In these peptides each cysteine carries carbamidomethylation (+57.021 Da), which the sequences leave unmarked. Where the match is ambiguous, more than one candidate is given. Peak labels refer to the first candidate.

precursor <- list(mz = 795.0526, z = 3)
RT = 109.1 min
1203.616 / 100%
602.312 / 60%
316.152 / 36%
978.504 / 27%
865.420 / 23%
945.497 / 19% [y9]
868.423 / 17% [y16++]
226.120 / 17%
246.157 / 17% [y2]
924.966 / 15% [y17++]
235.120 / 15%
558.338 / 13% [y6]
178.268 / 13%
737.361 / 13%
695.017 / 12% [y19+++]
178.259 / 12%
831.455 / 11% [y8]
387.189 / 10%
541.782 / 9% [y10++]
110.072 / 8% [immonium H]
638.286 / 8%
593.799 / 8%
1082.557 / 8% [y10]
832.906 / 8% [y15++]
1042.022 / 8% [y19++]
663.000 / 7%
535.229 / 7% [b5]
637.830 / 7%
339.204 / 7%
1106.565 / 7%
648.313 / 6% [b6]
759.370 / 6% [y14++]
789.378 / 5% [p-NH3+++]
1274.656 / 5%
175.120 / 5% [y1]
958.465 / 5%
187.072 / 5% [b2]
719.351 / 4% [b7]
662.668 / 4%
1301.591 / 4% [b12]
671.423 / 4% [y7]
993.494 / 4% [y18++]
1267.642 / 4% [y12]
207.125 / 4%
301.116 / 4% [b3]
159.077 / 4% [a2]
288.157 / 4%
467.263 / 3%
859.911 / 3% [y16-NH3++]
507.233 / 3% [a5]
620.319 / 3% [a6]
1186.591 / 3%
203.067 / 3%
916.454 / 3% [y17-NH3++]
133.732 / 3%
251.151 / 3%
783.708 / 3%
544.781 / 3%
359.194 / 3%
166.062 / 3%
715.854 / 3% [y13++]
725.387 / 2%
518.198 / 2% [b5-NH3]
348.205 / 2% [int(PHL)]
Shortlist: {"DANPHLAFSYGQHNCIGAALAR": "firm, 99%"}
Chemical formula: C103H155N33O31S; Theoretical neutral mass: 2382.1287 Da; Error: +3.0 ppm; Backbone bonds with an ion: 16 of 21; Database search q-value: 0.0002; Protein: Cytochrome p450 monooxygenase protein (RHE_PD00252, Q8KLD9); Protein positions: 335-356; Protein's organism: Rhizobium etli; Observed mass: 2382.136 Da; Residues whose order the peaks leave open: D1-A2, G11-Q12, G17-L20
Another precursor seems to contribute: SDLAPQIQVNYDAR/2 at m/z 795.40, with b2 203.067, b3 316.152, b4 387.189, b7 725.387, y6 737.361, y7 865.420, y8 978.504, y9 1106.565, y10 1203.616, y11 1274.656

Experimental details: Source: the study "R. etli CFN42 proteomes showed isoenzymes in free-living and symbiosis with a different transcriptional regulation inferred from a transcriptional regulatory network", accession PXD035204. The sample was sourced from Rhizobium etli CFN 42. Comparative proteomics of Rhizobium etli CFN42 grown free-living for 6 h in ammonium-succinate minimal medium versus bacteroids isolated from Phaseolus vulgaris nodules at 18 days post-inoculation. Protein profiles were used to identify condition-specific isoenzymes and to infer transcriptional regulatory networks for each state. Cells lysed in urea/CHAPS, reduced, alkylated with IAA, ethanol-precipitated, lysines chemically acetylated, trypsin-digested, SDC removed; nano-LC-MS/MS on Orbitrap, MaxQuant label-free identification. Digested with trypsin. Precursors were fragmented using HCD; instrument: LTQ.